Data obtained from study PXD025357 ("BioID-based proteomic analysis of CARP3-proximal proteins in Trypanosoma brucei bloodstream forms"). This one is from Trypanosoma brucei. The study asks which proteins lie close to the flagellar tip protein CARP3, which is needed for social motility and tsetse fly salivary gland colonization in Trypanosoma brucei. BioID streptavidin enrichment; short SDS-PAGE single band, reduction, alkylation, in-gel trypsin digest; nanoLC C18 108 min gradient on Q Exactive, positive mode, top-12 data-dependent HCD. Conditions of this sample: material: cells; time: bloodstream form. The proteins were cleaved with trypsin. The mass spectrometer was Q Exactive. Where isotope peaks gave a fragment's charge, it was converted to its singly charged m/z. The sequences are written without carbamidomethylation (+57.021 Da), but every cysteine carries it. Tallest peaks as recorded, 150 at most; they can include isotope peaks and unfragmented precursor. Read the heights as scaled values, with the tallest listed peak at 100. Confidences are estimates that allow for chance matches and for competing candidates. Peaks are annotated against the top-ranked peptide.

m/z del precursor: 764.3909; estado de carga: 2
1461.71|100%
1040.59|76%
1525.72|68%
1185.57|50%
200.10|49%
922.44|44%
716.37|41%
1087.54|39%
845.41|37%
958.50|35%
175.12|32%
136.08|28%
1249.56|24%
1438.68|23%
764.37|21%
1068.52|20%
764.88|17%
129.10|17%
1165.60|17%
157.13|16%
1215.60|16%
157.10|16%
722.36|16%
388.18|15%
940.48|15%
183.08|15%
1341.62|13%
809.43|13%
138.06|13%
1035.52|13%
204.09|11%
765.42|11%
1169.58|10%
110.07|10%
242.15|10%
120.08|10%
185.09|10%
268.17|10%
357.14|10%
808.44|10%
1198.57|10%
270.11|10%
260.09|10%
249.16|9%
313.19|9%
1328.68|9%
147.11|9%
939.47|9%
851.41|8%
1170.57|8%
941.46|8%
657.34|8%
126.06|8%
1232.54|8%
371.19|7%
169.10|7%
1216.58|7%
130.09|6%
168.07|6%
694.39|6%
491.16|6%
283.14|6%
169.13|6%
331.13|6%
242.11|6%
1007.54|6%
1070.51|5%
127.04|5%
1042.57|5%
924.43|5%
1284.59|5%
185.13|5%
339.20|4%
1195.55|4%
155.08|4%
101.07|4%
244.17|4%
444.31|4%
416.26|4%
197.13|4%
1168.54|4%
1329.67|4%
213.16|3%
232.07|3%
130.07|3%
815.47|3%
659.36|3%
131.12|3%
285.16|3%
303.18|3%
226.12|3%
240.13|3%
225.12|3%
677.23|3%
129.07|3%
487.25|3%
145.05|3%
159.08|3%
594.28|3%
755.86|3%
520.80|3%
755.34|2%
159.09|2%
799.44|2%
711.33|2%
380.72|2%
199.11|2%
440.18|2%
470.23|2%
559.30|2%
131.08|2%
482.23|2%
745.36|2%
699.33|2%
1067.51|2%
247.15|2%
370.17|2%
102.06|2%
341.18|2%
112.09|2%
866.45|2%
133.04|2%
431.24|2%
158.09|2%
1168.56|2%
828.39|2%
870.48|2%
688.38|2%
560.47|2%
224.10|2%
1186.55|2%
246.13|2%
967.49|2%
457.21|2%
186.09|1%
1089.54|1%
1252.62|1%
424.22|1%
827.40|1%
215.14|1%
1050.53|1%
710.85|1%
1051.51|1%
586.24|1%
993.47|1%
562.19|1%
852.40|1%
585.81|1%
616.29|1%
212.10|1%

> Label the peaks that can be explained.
{"175.12": "y1", "416.26": "y3", "716.37": "y6", "845.41": "y7", "958.50": "y8", "1087.54": "y9", "1215.60": "y10", "1328.68": "y11", "200.10": "b2", "313.19": "b3", "158.09": "y1-NH3", "827.40": "y7-H2O", "828.39": "y7-NH3", "940.48": "y8-H2O", "1070.51": "y9-NH3", "1198.57": "y10-NH3", "183.08": "b2-NH3", "424.22": "b4-NH3", "371.19": "int. LQE", "101.07": "immonium Q", "102.06": "immonium E", "112.09": "immonium R-NH3"}

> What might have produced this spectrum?
AQLQELEGNEQLR
Reliability: firm